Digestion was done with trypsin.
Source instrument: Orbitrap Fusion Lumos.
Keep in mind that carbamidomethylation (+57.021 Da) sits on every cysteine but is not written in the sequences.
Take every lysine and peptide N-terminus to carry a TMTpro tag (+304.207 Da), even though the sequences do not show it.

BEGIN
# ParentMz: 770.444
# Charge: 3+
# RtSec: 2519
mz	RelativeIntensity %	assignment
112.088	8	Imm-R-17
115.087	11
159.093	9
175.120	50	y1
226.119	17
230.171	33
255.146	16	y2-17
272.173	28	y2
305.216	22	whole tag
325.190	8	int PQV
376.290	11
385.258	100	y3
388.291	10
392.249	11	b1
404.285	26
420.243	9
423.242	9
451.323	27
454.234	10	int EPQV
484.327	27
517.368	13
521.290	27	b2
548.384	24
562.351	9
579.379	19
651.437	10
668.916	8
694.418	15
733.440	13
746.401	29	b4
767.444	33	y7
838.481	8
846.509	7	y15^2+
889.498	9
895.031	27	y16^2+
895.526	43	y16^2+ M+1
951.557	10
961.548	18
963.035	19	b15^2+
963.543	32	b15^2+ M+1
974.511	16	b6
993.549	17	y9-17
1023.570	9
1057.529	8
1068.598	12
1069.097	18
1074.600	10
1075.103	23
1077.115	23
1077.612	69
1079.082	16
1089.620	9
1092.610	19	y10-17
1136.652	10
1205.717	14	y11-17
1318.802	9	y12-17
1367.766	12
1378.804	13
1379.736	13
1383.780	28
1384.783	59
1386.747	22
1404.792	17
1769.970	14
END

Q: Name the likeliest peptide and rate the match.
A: SEPQVEIIVSRPIGDIPR
Confidence: 0.99